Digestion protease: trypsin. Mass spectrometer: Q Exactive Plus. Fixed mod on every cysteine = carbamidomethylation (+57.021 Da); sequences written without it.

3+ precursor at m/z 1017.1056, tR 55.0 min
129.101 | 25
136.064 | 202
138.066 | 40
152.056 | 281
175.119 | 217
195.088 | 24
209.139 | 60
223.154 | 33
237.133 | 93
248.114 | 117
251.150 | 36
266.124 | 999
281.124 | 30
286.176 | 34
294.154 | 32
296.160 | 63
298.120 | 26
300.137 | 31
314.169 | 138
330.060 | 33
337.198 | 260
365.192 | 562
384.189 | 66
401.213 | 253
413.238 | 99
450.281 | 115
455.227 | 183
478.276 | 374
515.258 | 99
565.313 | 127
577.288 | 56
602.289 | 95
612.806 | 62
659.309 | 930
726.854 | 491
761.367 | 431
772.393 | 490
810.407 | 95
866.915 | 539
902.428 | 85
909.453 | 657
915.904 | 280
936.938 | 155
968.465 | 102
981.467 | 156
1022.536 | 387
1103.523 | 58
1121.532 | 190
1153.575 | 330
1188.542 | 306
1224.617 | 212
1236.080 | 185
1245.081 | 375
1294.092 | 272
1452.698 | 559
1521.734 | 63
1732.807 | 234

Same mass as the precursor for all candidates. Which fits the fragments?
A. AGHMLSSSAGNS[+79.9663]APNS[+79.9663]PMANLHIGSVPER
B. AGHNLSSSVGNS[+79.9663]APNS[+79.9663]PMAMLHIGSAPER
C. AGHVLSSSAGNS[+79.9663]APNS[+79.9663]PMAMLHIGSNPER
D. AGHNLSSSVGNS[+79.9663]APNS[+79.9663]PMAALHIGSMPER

AGHVLSSSAGNS[+79.9663]APNS[+79.9663]PMAMLHIGSNPER, labeled C. The b and y ions that match come to 3 for A, 4 for B, 22 for C and 3 for D.

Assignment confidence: strong, 95%
Peak annotations: y1 at 175.119; y3 at 401.213; y4 at 515.258; y5 at 602.289; y6 at 659.309; y7 at 772.393; y8 at 909.453; y8++ at 455.227; y9 at 1022.536; y10 at 1153.575; y10++ at 577.288; y11 at 1224.617; y11++ at 612.806; y13 at 1452.698; y13++ at 726.854; y16++ at 915.904; b3 at 266.124; b4 at 365.192; b5 at 478.276; b6 at 565.313; b9 at 810.407; b11 at 981.467; y3-NH3 at 384.189; y14-H3PO4 at 1521.734; y14-H3PO4++ at 761.367; y16-H3PO4 at 1732.807; y16-H3PO4++ at 866.915; y17-H3PO4++ at 902.428; b3-H2O at 248.114; b13-H3PO4 at 1121.532; a4 at 337.198; a5 at 450.281; int GH at 195.088; int HV-CO at 209.139; int LH-CO at 223.154; int HV at 237.133; int LH at 251.150; int GHV at 294.154; int PMA at 300.137